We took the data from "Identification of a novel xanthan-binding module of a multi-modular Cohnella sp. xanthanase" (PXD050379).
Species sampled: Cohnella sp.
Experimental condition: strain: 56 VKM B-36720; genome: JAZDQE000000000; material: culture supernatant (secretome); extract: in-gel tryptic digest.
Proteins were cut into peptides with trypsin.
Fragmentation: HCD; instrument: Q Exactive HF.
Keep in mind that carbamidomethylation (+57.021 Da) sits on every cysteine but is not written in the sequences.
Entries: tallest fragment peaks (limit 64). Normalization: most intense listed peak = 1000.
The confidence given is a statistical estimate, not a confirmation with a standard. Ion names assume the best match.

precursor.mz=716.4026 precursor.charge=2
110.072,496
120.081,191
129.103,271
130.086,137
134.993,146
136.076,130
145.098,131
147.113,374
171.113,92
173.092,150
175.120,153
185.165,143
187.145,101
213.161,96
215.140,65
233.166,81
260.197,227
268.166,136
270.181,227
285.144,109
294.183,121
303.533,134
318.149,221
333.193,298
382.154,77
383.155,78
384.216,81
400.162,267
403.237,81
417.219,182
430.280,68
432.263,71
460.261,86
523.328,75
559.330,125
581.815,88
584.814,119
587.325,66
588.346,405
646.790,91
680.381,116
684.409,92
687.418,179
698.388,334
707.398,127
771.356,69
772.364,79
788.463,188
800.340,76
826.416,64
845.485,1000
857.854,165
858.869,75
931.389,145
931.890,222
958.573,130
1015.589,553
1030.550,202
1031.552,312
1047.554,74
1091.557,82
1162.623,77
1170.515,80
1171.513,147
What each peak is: 175.120 = y1 +R; 430.280 = y4 +GVV; 588.346 = y6 +GT; 687.418 = y7 +V; 788.463 = y8 +T; 845.485 = y9 +G; 958.573 = y10 +L; 1015.589 = y11 +G; 1162.623 = y12 +M[Oxidation]; 581.815 = y12++; 270.181 = b3 +VGL; 417.219 = b4 +M[Oxidation]; 587.325 = b6 +GL; 523.328 = b6-CH4SO; 129.103 = a2; 559.330 = a6; 684.409 = precursor-CH4SO++; 707.398 = precursor-H2O++; 318.149 = int GLM[Oxidation]
Peptide candidates:
#1 VGLM[Oxidation]GLGTVGTGVVR 0.99
Modifications: oxidation on M4
Error: -0.6 ppm
Matched intensity: 39%
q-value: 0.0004
Source protein: Homoserine dehydrogenase (KB449_07850, A0ABT6TDU3)
Protein positions: 6-20
Residues whose order the peaks leave open: V1-L3, G10-T11, G12-V14